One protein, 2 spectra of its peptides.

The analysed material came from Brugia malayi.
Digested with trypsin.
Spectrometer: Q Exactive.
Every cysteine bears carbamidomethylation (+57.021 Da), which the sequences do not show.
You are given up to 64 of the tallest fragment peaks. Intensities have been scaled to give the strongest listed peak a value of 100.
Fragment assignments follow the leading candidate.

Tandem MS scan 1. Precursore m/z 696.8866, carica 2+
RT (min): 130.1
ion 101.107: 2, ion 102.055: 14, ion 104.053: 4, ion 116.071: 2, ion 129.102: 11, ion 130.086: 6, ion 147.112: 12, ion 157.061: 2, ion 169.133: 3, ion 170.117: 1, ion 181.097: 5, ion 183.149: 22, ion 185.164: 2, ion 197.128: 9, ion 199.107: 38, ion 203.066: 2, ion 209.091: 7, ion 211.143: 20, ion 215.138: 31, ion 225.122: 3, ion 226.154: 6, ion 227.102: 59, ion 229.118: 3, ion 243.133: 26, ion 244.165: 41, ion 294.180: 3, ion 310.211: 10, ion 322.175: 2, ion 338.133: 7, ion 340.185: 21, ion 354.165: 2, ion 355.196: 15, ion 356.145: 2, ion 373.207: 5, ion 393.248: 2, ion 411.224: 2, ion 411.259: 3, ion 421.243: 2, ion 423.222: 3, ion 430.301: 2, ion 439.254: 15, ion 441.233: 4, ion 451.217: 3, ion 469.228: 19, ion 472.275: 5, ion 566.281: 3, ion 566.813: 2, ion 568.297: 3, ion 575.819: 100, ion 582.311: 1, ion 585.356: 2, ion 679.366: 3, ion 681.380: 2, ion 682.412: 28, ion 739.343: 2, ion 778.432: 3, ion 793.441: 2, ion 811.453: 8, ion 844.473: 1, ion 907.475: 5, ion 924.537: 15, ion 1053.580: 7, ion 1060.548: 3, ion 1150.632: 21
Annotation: 147.112 [y1+], 244.165 [y2+], 373.207 [y3+], 472.275 [y4+], 585.356 [y5+], 682.412 [y6+], 811.453 [y7+], 924.537 [y8+], 1053.580 [y9+], 1150.632 [y10+], 575.819 [y10++], 243.133 [b2+], 340.185 [b3+], 469.228 [b4+], 582.311 [b5+], 129.102 [y1-H2O+], 130.086 [y1-NH3+], 226.154 [y2-H2O+], 355.196 [y3-H2O+], 793.441 [y7-H2O+], 566.813 [y10-H2O++], 225.122 [b2-H2O+], 322.175 [b3-H2O+], 451.217 [b4-H2O+], 215.138 [a2+], 441.233 [a4+], 183.149 [internal PI-CO], 199.107 [internal EP-CO], 209.091 [internal EP-H2O], 211.143 [internal PI], 227.102 [internal EP], 229.118 [internal VE], 310.211 [internal PIV], 338.133 [internal EPE-H2O], 356.145 [internal EPE], 439.254 [internal EPIV], 566.281 [internal PELEP], 679.366 [internal PELEPI], 101.107 [Imm-K], 102.055 [Imm-E]
Shortlist:
#1 IEPELEPIVEPK, 99%

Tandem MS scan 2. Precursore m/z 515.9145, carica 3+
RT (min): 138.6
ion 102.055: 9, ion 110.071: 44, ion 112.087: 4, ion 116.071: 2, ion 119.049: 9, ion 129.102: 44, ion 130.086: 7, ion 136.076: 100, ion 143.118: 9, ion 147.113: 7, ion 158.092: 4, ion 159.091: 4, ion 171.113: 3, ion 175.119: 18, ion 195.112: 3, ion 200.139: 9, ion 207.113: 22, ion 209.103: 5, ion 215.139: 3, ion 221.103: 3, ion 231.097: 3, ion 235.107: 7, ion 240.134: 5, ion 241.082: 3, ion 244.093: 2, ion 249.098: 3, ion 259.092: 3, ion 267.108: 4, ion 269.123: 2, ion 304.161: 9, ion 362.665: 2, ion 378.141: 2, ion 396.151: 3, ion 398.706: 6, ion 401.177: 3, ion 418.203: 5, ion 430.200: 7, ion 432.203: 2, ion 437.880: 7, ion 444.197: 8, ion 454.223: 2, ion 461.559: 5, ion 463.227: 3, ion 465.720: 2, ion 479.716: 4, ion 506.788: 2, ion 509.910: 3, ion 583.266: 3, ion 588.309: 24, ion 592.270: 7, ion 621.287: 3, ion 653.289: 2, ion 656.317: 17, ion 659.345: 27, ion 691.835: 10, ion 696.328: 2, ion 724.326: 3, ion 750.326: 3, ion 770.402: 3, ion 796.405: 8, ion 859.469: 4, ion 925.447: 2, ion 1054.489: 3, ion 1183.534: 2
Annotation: 175.119 [y1+], 304.161 [y2+], 418.203 [y3+], 588.309 [y5+], 659.345 [y6+], 796.405 [y7+], 398.706 [y7++], 925.447 [y8+], 463.227 [y8++], 1054.489 [y9+], 1183.534 [y10+], 592.270 [y10++], 656.317 [y11++], 437.880 [y11+++], 691.835 [y12++], 461.559 [y12+++], 235.107 [b2+], 621.287 [b5+], 750.326 [b6+], 444.197 [b7++], 479.716 [b8++], 158.092 [y1-NH3+], 401.177 [y3-NH3+], 454.223 [y8-H2O++], 583.266 [y10-H2O++], 207.113 [a2+], 509.910 [precursor-H2O+++], 143.118 [internal AV-CO], 171.113 [internal AV], 200.139 [internal AK], 209.103 [internal HA], 231.097 [internal EE-CO], 241.082 [internal EE-H2O], 244.093 [internal NE], 249.098 [internal EH-H2O], 259.092 [internal EE], 267.108 [internal EH], 378.141 [internal EEH-H2O], 396.151 [internal EEH], 102.055 [Imm-E], 110.071 [Imm-H], 112.087 [Imm-R-NH3], 136.076 [Imm-Y]
Shortlist:
#1 YAKEEEHAAVNER, 99%

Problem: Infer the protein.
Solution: Bm5950, isoform a (Bm5950, A0A0J9XPZ5).

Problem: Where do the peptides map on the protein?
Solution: IEPELEPIVEPK (614-625), YAKEEEHAAVNER (676-688).

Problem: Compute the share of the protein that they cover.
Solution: covered=25; length=1018 residues; coverage=2%